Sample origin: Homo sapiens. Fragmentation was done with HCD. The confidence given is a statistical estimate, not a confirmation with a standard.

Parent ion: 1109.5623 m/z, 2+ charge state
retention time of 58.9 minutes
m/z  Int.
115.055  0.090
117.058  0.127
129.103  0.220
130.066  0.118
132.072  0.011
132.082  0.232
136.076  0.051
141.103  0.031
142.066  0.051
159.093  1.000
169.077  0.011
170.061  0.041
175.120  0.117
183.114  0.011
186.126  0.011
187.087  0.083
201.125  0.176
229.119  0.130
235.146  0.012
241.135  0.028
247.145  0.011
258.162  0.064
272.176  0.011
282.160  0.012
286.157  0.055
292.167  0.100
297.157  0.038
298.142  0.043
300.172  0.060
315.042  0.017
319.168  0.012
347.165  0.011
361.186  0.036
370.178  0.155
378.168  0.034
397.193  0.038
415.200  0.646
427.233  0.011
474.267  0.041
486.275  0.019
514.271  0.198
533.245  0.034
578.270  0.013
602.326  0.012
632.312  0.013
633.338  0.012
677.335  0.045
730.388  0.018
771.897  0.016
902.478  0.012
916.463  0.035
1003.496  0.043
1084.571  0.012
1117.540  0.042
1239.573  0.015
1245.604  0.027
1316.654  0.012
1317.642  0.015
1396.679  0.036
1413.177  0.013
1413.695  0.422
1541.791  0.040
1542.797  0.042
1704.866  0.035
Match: DLWVYKPAQNSWQQLADR (prob. 0.99)
PTMs: none; Elemental formula: C101H148N28O29; Calculated monoisotopic mass: 2217.0967 Da; Mass error: +6.0 ppm; Explained intensity: 70%; Cleavages seen: 15 of 17; Measured neutral mass: 2217.110 Da; Order not fixed by the main ion series: D1-L2, A16-D17
Interpreted peaks:
- immonium W, 159.093
- b3, 415.200
- y12, 1413.695
- b4, 514.271
- a2, 201.125
- b2, 229.119
- y1, 175.120
- internal YK, 292.167
- internal WV-CO, 258.162
- internal LW, 300.172
- internal WV, 286.157
- immonium Y, 136.076
- b5, 677.335
- y8, 1003.496
- y13 iso1, 1542.797
- y9, 1117.540
- y4, 474.267
- y13, 1541.791
- internal PAQ, 297.157
- b3-H2O, 397.193
- y12-NH3, 1396.679
- y3, 361.186
- y7, 916.463
- y14, 1704.866
- y10, 1245.604
- a4, 486.275
- y6, 730.388
- y5, 602.326
- y11, 1316.654
- b7, 902.478
- b9-NH3, 1084.571
- internal LW-CO, 272.176